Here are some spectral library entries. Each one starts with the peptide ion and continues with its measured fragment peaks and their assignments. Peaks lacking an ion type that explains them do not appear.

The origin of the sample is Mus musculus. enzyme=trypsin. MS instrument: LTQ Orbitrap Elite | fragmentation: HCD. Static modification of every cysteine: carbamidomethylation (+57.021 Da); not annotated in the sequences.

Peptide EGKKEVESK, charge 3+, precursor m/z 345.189
129.102	87	y(1)-18
130.086	21	y(1)-17
147.112	37	y(1)
186.123	6	GK internal
216.134	9	y(2)-18
217.082	6	ES internal
234.145	39	y(2)
277.650	16	b(5)-18^2
302.175	7	y(8)^3
339.185	100	parent-18^3
360.200	7	y(6)^2
363.187	17	y(3)
391.706	6	b(7)-18^2
425.250	8	b(4)-18
435.222	12	b(8)-18^2
444.228	23	b(8)^2
452.757	6	y(8)^2
462.256	13	y(4)
554.292	11	b(5)-18
Estimated confidence: very high